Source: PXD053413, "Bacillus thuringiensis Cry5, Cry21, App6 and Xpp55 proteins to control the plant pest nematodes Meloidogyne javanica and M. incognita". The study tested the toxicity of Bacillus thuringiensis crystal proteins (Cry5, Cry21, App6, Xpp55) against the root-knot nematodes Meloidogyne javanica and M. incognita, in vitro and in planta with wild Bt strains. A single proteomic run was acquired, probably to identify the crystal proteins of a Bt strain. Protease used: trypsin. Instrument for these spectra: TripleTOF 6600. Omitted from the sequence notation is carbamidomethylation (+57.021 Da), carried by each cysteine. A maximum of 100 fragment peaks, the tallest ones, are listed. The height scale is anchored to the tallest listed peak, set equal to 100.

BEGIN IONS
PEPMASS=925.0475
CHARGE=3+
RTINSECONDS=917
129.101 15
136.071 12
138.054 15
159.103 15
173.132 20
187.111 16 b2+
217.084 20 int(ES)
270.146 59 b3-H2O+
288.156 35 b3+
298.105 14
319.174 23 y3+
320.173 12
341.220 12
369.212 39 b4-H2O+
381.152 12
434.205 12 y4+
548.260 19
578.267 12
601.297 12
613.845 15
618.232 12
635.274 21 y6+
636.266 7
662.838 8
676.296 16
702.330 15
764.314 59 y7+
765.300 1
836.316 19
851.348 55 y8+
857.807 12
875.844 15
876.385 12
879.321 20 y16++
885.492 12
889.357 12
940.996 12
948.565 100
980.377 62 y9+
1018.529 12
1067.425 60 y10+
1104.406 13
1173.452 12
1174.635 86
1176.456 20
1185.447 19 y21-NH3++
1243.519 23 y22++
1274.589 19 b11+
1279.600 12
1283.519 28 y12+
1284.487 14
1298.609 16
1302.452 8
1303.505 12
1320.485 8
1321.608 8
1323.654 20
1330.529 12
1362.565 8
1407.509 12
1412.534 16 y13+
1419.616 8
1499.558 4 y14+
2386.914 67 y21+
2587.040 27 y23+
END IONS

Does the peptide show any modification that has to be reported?
No modification to report.

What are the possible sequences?
- SVTVPCRESEESESESESESNDSGR (prob. 0.99)

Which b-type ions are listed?
b2, b3 and b11.

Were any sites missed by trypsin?
1 missed, following R7.